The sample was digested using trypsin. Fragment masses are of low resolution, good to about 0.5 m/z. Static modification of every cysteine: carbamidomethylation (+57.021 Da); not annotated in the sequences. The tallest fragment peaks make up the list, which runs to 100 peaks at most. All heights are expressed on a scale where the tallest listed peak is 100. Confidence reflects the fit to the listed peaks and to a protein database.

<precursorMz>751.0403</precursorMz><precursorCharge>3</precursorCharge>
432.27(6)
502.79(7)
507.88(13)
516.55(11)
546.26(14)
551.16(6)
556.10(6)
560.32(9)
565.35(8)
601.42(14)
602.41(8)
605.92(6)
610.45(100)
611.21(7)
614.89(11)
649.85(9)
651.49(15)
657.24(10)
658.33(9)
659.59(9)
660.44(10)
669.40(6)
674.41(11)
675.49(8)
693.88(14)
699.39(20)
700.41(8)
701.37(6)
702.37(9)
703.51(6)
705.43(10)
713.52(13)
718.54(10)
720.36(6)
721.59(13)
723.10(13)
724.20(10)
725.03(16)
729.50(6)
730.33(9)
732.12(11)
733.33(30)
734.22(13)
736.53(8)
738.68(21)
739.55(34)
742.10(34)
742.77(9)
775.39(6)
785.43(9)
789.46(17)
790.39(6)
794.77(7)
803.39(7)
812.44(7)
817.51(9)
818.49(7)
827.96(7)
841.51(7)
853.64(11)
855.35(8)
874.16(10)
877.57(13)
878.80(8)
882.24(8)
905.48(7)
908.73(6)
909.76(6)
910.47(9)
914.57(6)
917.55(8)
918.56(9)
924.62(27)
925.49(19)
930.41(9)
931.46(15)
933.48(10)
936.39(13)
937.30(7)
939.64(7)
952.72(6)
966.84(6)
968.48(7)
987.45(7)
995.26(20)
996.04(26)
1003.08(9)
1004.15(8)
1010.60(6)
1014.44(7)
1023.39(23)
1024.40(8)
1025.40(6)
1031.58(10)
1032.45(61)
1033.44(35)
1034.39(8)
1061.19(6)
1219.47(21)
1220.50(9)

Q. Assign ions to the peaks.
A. {"y4+": 432.27, "y5+": 546.26, "b10++": 565.35, "y11++": 610.45, "b11++": 614.89, "y6-NH3+": 657.24, "y6+": 674.41, "b13++": 732.12, "b6+": 775.39, "b14++ or y7+": 789.46, "b15++": 853.64, "b16++": 910.47, "y17++": 931.46, "b8+": 933.48, "y8+": 936.39, "y8+ 13C": 937.30, "b9-H2O+": 1014.44, "y9+": 1023.39, "y9+ 13C": 1024.40, "b9+": 1032.45, "b9+ 13C": 1033.44, "y11+": 1219.47, "y11+ 13C": 1220.50}

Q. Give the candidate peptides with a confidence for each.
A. NFEDLRGTVPVSFDQNGLSR (confident)

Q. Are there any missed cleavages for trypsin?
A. Missed cleavages: 1; C-terminal to R6.

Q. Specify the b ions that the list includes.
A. b6, b8, b9, b10, b11, b13, b15 and b16.

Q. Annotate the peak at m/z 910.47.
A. You are looking at b16++ at m/z 910.47, which corresponds to the first 16 residues (NFEDLRGTVPVSFDQN), charge 2+.